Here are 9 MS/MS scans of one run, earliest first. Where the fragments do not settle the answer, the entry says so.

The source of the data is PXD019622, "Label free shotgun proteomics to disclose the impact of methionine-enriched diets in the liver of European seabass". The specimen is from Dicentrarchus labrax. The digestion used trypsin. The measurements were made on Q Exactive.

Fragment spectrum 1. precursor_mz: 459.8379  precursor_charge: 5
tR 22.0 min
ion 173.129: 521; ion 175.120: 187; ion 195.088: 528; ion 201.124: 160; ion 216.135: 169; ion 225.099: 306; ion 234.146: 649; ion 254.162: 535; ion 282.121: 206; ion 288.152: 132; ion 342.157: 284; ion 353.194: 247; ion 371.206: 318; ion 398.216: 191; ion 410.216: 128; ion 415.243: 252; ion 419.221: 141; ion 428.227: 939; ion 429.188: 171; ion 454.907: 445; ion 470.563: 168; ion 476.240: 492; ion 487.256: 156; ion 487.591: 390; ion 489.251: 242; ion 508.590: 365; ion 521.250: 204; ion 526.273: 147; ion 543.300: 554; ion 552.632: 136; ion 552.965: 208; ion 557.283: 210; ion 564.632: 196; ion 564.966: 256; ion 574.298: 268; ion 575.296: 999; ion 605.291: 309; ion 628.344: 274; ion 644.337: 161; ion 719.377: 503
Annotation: y2 at 234.146, y3 at 371.206, y4 at 428.227, y5 at 575.296, y5++ at 288.152, b2 at 254.162, b4 at 398.216, b5 at 526.273, b9++ at 521.250, b12+++ at 476.240, b13+++ at 508.590, y2-H2O at 216.135, y3-H2O at 353.194, y4-H2O at 410.216, y5-H2O at 557.283, parent++++ at 574.298, int(GH) at 195.088, int(HS) at 225.099, int(GHS) at 282.121, int(FGH) at 342.157, int(FGHS) at 429.188
Possible sequences:
#1 RPSGQM[Oxidation]RPDQTRPPVFGHSK via the M+1 peak, probability 98%
Mods: oxidation on M6 | Protein's organism: Dicentrarchus labrax

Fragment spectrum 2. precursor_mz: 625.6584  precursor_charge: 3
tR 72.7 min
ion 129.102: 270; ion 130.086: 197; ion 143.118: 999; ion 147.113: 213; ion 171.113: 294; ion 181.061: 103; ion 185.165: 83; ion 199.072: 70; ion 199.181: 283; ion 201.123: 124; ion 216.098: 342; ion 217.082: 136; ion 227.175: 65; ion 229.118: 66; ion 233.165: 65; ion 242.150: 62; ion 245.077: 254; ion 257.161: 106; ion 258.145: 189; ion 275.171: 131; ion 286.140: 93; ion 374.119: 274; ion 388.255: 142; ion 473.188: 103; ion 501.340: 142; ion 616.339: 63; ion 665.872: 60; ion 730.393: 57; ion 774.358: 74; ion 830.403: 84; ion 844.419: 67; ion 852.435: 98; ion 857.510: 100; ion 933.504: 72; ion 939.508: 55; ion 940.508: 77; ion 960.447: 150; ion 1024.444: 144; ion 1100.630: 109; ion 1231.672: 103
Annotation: y1 at 147.113, y2 at 275.171, y3 at 388.255, y4 at 501.340, y7 at 857.510, y9 at 1100.630, y10 at 1231.672, y10++ at 616.339, y11++ at 665.872, y12++ at 730.393, y14++ at 852.435, b2 at 171.113, b3 at 286.140, y1-H2O at 129.102, y1-NH3 at 130.086, y2-H2O at 257.161, a2 at 143.118, a3 at 258.145, int(IL-CO) at 199.181, int(EV-CO) at 201.123, int(DE-CO) at 217.082, int(IL) at 227.175, int(EV) at 229.118, int(QI) at 242.150, int(DE) at 245.077, int(DEE) at 374.119, int(VDEE) at 473.188
Possible sequences:
#1 AVDEEVMDKDQILLQK via the M+1 peak, probability 99%
Mods: none | Protein's organism: Dicentrarchus labrax

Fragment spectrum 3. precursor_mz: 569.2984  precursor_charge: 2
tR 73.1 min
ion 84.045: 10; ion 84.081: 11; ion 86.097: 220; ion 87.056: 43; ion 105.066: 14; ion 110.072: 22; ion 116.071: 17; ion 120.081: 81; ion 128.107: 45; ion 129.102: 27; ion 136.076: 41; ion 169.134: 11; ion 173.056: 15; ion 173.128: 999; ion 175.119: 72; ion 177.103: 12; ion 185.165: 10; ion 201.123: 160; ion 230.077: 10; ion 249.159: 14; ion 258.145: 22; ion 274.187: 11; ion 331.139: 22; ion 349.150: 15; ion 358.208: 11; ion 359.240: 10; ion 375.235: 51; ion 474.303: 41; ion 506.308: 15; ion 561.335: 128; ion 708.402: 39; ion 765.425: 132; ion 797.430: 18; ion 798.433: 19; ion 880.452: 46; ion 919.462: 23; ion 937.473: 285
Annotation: y1 at 175.119, y2 at 274.187, y3 at 375.235, y4 at 474.303, y5 at 561.335, y6 at 708.402, y7 at 765.425, y8 at 880.452, y9 at 937.473, b2 at 201.123, b3 at 258.145, y3-NH3 at 358.208, y9-H2O at 919.462, a2 at 173.128, int(GN[Deamidated]) at 173.056, int(GN[Deamidated]G) at 230.077, imm. L/I at 86.097, imm. F at 120.081
Possible sequences:
#1 SIGN[Deamidated]GFSVTVR, probability 99%
Mods: deamidation on N4 | Protein's organism: Dicentrarchus labrax

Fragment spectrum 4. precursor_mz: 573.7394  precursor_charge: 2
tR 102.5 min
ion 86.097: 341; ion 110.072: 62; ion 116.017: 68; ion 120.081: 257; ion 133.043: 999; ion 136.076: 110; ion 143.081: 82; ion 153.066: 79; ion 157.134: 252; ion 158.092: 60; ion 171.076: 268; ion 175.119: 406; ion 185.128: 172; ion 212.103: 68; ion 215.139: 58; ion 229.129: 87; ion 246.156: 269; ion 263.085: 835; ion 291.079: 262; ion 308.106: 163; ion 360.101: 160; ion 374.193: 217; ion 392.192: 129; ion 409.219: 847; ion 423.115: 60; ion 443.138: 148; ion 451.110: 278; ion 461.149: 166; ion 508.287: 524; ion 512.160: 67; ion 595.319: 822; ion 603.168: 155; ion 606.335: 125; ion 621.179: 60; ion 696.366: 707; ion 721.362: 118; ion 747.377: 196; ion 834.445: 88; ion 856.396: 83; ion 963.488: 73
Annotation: y1 at 175.119, y2 at 246.156, y3 at 409.219, y4 at 508.287, y5 at 595.319, y6 at 696.366, y7 at 856.396, b2 at 291.079, b3 at 451.110, y1-NH3 at 158.092, y2-NH3 at 229.129, y3-NH3 at 392.192, b5-H2O at 621.179, a1 at 116.017, a2 at 263.085, a3 at 423.115, int(FC[Carbamidomethyl]) at 308.106, imm. F at 120.081, imm. C(cam) at 133.043, imm. Y at 136.076
Possible sequences:
#1 C[Pyro-carbamidomethyl]FC[Carbamidomethyl]TSVYAR, probability 75%
#2 something unlisted, probability 25%

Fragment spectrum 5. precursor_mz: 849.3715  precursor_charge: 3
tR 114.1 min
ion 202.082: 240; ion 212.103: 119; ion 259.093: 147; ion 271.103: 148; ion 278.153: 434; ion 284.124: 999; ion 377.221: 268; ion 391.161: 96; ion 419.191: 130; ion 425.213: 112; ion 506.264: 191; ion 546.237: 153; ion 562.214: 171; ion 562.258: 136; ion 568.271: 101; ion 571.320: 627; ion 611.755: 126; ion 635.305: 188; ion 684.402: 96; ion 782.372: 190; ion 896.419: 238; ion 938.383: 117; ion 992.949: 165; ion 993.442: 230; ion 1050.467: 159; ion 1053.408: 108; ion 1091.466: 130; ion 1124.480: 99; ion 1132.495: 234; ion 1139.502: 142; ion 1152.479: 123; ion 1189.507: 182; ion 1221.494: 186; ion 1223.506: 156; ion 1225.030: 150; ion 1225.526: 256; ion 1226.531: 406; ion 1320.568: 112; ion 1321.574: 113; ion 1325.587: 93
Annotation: y2 at 278.153, y3 at 377.221, y4 at 506.264, y5 at 635.305, y6 at 782.372, y7 at 896.419, y9 at 1139.502, y10 at 1226.531, y16++ at 992.949, y17++ at 1050.467, y19++ at 1189.507, y20++ at 1225.030, b3 at 284.124, b5 at 562.214, b10 at 1221.494, b11 at 1320.568, int(SN) at 202.082, int(EE) at 259.093, int(ENF) at 391.161, int(WEMV) at 546.237, y20++ isotope at 1225.526, b11 isotope at 1321.574
Possible sequences:
#1 PADYN[Deamidated]GRWEMVSNENFEEVMK, probability 98%
Mods: deamidation on N5 | Protein's organism: Dicentrarchus labrax

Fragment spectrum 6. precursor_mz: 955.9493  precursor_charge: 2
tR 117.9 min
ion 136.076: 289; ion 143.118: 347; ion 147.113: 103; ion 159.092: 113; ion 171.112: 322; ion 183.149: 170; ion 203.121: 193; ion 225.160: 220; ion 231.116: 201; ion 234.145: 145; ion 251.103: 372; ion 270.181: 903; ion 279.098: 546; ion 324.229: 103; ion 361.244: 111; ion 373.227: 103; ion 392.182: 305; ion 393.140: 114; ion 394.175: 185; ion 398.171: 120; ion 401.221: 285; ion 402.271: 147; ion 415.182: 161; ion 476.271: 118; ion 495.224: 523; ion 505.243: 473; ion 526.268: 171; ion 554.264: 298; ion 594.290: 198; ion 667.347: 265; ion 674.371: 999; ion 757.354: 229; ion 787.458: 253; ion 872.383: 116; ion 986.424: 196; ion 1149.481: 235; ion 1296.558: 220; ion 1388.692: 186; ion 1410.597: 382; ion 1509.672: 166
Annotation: y1 at 147.113, y2 at 234.145, y3 at 394.175, y4 at 495.224, y5 at 594.290, y6 at 757.354, y7 at 872.383, y8 at 986.424, y9 at 1149.481, y10 at 1296.558, y11 at 1410.597, y12 at 1509.672, b2 at 171.112, b3 at 270.181, b4 at 401.221, a2 at 143.118, a4 at 373.227, int(VM-CO) at 203.121, int(VM) at 231.116, int(DY-CO) at 251.103, int(DY) at 279.098, int(YND) at 393.140, imm. Y at 136.076
Possible sequences:
#1 GIVMVNFYNDYVTC[Carbamidomethyl]SK via the M+1 peak, probability 99%
Mods: carbamidomethylation on C14 | Protein's organism: Dicentrarchus labrax

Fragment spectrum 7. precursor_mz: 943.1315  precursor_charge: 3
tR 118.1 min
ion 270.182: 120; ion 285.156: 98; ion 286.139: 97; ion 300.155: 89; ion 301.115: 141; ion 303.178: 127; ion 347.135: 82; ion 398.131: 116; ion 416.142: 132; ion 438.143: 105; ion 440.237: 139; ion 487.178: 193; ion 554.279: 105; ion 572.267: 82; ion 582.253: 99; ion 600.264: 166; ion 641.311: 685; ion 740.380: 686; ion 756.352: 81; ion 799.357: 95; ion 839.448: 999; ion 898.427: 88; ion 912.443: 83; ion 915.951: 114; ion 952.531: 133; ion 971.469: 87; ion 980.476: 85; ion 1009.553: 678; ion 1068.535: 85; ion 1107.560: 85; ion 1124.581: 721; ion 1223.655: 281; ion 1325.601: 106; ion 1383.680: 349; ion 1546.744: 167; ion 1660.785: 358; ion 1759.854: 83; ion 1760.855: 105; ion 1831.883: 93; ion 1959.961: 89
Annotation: y3 at 303.178, y4 at 440.237, y5 at 554.279, y6 at 641.311, y7 at 740.380, y8 at 839.448, y9 at 952.531, y10 at 1009.553, y11 at 1124.581, y12 at 1223.655, y13 at 1383.680, y14 at 1546.744, y15 at 1660.785, y16 at 1759.854, y17++ at 915.951, b3 at 270.182, b8 at 756.352, b11 at 1068.535, y11-NH3 at 1107.560, y18-NH3++ at 971.469, b10-NH3 at 980.476, int(AVN) at 285.156, int(LN[Deamidated]G) at 286.139, int(DAI) at 300.155, int(N[Deamidated]GQ) at 301.115, int(N[Deamidated]GQD) at 416.142, int(NYC[Carbamidomethyl]) at 438.143, y16 isotope at 1760.855
Possible sequences:
#1 GVLN[Deamidated]GQDAIQAVNYC[Carbamidomethyl]VDGIVVSNHGAR, probability 95%
Mods: deamidation on N4 and carbamidomethylation on C15 | Protein's organism: Dicentrarchus labrax

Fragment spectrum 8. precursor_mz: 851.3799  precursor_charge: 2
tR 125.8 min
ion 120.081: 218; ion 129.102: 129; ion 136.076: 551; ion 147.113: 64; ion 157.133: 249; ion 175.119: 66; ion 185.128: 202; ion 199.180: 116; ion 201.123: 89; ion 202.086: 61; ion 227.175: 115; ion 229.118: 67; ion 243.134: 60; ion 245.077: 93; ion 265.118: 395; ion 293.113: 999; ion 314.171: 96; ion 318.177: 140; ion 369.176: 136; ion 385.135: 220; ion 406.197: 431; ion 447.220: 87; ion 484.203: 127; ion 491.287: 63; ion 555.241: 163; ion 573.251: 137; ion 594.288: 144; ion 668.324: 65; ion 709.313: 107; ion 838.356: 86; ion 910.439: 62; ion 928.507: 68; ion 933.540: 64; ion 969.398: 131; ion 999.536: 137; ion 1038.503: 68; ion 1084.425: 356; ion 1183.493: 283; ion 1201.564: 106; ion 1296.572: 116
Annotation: y1 at 147.113, y3 at 318.177, y4 at 447.220, y5 at 594.288, y6 at 709.313, y7 at 838.356, y8 at 969.398, y9 at 1084.425, y10 at 1183.493, y11 at 1296.572, b2 at 293.113, b3 at 406.197, y1-H2O at 129.102, a2 at 265.118, int(LL-CO) at 199.180, int(LL) at 227.175, int(EL) at 243.134, int(ED) at 245.077, imm. F at 120.081, imm. Y at 136.076
Possible sequences:
#1 YELLVDMEDFEGNK, probability 90%
Mods: none | Protein's organism: Dicentrarchus labrax

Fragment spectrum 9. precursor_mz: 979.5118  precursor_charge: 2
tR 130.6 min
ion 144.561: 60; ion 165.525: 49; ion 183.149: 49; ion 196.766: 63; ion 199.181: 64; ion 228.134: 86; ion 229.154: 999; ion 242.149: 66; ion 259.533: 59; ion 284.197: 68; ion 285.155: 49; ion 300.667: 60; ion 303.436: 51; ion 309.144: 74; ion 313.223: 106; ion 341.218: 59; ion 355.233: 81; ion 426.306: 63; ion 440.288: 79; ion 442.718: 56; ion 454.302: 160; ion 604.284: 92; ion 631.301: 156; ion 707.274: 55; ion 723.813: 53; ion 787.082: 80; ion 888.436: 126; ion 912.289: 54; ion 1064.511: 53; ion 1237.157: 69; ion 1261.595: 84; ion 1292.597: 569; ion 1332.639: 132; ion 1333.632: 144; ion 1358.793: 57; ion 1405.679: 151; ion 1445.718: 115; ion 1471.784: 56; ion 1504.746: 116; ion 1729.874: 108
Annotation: y2 at 229.154, b5 at 604.284, b8 at 888.436, b12 at 1261.595, b12++ at 631.301, b13 at 1332.639, b14 at 1445.718, b17 at 1729.874, int(ILG) at 284.197, int(GNL) at 285.155, int(AILG) at 355.233, b13 isotope at 1333.632
Possible sequences:
#1 HFATFGNLSTNAAILGNPL, probability 90%
Mods: none